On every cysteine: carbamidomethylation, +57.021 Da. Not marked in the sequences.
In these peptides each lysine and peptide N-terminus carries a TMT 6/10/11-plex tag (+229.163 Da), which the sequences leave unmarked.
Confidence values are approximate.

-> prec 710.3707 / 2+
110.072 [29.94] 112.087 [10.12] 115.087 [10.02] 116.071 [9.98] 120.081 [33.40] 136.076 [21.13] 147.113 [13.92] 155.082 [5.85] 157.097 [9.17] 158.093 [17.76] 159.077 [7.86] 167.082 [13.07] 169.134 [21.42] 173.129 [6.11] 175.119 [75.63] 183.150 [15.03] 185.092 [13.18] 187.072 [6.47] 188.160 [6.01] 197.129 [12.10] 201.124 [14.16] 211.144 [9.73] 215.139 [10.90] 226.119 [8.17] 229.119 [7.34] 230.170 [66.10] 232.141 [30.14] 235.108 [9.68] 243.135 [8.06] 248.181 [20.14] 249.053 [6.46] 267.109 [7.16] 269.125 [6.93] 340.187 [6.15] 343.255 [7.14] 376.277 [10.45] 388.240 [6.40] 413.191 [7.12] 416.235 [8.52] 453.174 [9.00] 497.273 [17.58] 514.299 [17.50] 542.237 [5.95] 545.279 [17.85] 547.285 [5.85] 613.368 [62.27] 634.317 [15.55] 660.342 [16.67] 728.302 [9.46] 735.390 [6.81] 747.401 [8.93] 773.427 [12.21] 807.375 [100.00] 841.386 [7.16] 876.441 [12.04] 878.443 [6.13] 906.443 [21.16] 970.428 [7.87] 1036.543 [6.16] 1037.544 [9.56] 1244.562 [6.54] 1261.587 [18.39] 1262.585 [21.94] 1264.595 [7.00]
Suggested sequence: GEEFDVPLER 0.99
Theoretical neutral mass: 1418.7244 Da | Share of listed intensity explained: 46% | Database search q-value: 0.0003 | Cleavage: one end was not made by the enzyme | Stretches of unproven order: G1-E2, F4-D5, P7-E9
Peak assignments:
110.072 [29.94](?) 112.087 [10.12](imm(R-NH3)) 115.087 [10.02](?) 116.071 [9.98](?) 120.081 [33.40](imm(F)) 136.076 [21.13](?) 147.113 [13.92](?) 155.082 [5.85](?) 157.097 [9.17](?) 158.093 [17.76](y1-NH3) 159.077 [7.86](?) 167.082 [13.07](?) 169.134 [21.42](?) 173.129 [6.11](?) 175.119 [75.63](y1) 183.150 [15.03](?) 185.092 [13.18](?) 187.072 [6.47](?) 188.160 [6.01](?) 197.129 [12.10](?) 201.124 [14.16](?) 211.144 [9.73](?) 215.139 [10.90](?) 226.119 [8.17](?) 229.119 [7.34](?) 230.170 [66.10](intact tag) 232.141 [30.14](?) 235.108 [9.68](?) 243.135 [8.06](?) 248.181 [20.14](?) 249.053 [6.46](?) 267.109 [7.16](?) 269.125 [6.93](?) 340.187 [6.15](int(PLE)) 343.255 [7.14](?) 376.277 [10.45](?) 388.240 [6.40](a2) 413.191 [7.12](?) 416.235 [8.52](b2) 453.174 [9.00](?) 497.273 [17.58](y4-NH3) 514.299 [17.50](y4) 542.237 [5.95](?) 545.279 [17.85](b3) 547.285 [5.85](?) 613.368 [62.27](y5) 634.317 [15.55](?) 660.342 [16.67](?) 728.302 [9.46](?) 735.390 [6.81](?) 747.401 [8.93](?) 773.427 [12.21](?) 807.375 [100.00](b5) 841.386 [7.16](?) 876.441 [12.04](?) 878.443 [6.13](a6) 906.443 [21.16](b6) 970.428 [7.87](?) 1036.543 [6.16](?) 1037.544 [9.56](?) 1244.562 [6.54](?) 1261.587 [18.39](?) 1262.585 [21.94](?) 1264.595 [7.00](?)

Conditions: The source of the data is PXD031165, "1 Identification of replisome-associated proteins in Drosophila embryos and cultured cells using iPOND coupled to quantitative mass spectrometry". Organism of origin: Drosophila melanogaster. Recorded for this sample: extract: iPOND streptavidin pull-down of EdU-labelled nascent chromatin; multiplexed conditions: EdU pulse and thymidine chase replicates. The enzyme used for digestion was trypsin. Fragmentation method: HCD.